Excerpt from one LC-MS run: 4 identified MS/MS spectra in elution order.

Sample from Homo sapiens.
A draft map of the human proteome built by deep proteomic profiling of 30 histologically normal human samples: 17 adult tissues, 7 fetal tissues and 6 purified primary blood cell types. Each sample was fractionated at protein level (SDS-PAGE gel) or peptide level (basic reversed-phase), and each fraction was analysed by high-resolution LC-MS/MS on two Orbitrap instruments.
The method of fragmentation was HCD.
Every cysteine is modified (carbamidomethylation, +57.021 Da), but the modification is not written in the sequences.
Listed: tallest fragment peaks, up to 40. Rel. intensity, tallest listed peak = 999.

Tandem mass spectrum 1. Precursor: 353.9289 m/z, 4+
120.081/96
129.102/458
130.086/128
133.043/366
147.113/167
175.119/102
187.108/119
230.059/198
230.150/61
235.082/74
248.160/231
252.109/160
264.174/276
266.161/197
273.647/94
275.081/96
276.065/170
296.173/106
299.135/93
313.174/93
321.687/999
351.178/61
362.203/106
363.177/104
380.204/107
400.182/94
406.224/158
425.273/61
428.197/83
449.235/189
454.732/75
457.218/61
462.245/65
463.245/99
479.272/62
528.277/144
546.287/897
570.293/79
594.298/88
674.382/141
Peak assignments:
m/z 129.102: y1-H2O+
m/z 130.086: y1-NH3+
m/z 133.043: immonium C(cam)
m/z 147.113: y1+
m/z 230.150: y2-H2O+
m/z 248.160: y2+
m/z 273.647: y5++
m/z 299.135: internal PSN
m/z 351.178: internal VNH
m/z 362.203: y3+
m/z 380.204: internal NHK
m/z 400.182: internal PSNT
m/z 406.224: y7++
m/z 449.235: y4+
m/z 454.732: y8-NH3++
m/z 463.245: y8++
m/z 479.272: internal VNHK
m/z 528.277: y5-H2O+
m/z 546.287: y5+
m/z 570.293: y10++
m/z 674.382: y6+
Peptide matches: {"ICN(+0.98)VNHKPSNTK": "90%", "ICNVN(+0.98)HKPSNTK": "5%"}
Molecular formula: C58H97N19O20S | Theoretical neutral mass: 1411.6878 Da | Precursor error: -0.9 ppm | Intensity explained: 55%

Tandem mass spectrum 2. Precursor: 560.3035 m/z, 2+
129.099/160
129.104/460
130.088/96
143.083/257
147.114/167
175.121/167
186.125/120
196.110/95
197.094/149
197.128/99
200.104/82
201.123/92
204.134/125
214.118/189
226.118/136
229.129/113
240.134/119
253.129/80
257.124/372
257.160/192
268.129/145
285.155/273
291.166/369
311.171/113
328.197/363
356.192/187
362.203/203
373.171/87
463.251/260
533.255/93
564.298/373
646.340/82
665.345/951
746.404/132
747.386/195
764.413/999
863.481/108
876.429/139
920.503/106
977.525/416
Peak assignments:
m/z 129.104: y1-H2O+
m/z 130.088: y1-NH3+
m/z 143.083: b2+
m/z 147.114: y1+
m/z 186.125: y2-H2O+
m/z 200.104: b3+
m/z 201.123: internal VT
m/z 204.134: y2+
m/z 214.118: internal GGV
m/z 229.129: a4+
m/z 257.124: b4+
m/z 285.155: internal AGGV
m/z 291.166: y3+
m/z 328.197: a5+
m/z 356.192: b5+
m/z 362.203: y4+
m/z 463.251: y5+
m/z 564.298: y6+
m/z 665.345: y7+
m/z 746.404: y8-H2O+
m/z 747.386: y8-NH3+
m/z 764.413: y8+
m/z 863.481: y9+
m/z 920.503: y10+
m/z 977.525: y11+
Peptide matches: {"AAGGVVTTTASGK": "99%"}
Molecular formula: C46H82N14O18 | Theoretical neutral mass: 1118.5932 Da | Precursor error: -0.6 ppm | Intensity explained: 79% | Organism: Homo sapiens

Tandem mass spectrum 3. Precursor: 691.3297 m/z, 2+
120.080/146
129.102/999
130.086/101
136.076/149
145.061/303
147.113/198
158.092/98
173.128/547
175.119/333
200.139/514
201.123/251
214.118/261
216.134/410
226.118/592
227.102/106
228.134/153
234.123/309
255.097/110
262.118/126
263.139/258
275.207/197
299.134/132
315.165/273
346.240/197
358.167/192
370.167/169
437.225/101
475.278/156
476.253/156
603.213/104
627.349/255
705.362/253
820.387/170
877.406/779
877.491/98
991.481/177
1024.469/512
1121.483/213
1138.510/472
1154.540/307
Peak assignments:
m/z 120.080: immonium F
m/z 129.102: y1-H2O+
m/z 130.086: y1-NH3+
m/z 145.061: b1+
m/z 147.113: y1+
m/z 216.134: a2+
m/z 226.118: b2-H2O+
m/z 275.207: y2+
m/z 346.240: y3+
m/z 358.167: b3+
m/z 475.278: y4+
m/z 705.362: y6+
m/z 820.387: y7+
m/z 877.406: y8+
m/z 1024.469: y9+
m/z 1121.483: y10-NH3+
m/z 1138.510: y10+
Peptide matches: {"(+43.01)-TVNFGDTEEAKK": "90%"}
Molecular formula: C58H92N16O23 | Theoretical neutral mass: 1380.6521 Da | Precursor error: -5.3 ppm | Intensity explained: 54% | Organism: Homo sapiens

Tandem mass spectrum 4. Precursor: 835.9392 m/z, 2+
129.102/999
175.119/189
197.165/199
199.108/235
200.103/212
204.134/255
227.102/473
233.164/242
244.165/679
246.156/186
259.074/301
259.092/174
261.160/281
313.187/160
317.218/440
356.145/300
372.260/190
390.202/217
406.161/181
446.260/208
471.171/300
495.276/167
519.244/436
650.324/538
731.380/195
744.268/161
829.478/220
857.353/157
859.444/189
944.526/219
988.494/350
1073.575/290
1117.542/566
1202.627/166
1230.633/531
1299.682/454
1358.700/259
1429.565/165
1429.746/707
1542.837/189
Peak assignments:
m/z 175.119: y1+
m/z 246.156: y2+
m/z 731.380: y6+
m/z 859.444: y7+
Peptide matches: {"KIAQLEEQVEQEAR": "90%"}
Molecular formula: C70H119N21O26 | Theoretical neutral mass: 1669.8635 Da | Precursor error: +0.2 ppm | Intensity explained: 6% | Organism: Homo sapiens